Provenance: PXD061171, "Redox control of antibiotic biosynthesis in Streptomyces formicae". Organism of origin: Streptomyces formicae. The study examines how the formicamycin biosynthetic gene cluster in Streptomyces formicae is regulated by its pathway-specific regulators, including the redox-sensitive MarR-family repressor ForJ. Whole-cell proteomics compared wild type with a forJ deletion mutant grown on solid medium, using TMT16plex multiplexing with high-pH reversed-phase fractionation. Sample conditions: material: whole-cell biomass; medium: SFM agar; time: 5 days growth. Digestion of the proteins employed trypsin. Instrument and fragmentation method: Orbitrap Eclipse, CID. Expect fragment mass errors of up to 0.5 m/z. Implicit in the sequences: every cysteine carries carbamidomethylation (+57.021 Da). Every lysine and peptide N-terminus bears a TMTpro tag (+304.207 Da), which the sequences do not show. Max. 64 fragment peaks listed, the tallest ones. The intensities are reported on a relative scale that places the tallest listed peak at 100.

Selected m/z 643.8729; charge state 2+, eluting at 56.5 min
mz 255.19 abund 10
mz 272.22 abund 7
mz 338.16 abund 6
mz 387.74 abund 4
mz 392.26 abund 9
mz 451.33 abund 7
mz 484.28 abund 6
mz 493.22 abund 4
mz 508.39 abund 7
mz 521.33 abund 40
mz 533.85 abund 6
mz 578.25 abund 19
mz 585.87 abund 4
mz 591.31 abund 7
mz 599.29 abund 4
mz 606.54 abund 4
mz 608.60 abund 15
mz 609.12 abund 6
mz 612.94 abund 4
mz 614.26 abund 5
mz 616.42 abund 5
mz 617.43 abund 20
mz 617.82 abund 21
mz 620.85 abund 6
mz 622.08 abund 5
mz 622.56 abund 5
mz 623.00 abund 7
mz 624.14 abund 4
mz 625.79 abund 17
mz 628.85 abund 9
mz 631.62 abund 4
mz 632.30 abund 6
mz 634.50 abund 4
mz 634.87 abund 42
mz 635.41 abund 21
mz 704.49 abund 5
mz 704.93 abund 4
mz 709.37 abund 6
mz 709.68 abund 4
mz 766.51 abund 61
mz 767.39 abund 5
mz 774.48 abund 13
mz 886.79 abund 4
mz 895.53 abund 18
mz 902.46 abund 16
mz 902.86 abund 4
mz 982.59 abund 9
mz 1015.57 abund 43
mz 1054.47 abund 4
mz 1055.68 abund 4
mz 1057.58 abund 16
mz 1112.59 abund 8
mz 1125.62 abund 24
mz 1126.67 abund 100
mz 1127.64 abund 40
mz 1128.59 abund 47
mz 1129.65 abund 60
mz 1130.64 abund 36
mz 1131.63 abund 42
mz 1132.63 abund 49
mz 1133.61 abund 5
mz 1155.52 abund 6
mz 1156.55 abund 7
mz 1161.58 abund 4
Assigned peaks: 272.22 = y2 | 709.37 = y6 | 766.51 = y7 | 895.53 = y8 | 392.26 = b1 | 521.33 = b2 | 578.25 = b3 | 774.48 = b5 | 902.46 = b6 | 1015.57 = b7 | 1112.59 = b8 | 255.19 = y2-NH3 | 493.22 = a2 | 634.87 = parent-H2O²⁺ | 767.39 = y7 iso1
Sequence: SEGPVQLPR (99%)
Formula: C50[13C]7H96N14[15N]2O17; Calculated monoisotopic mass: 1285.7315 Da; Error: -0.2 ppm; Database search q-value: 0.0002; Observed mass: 1285.731 Da; Order taken from the database: P4-V5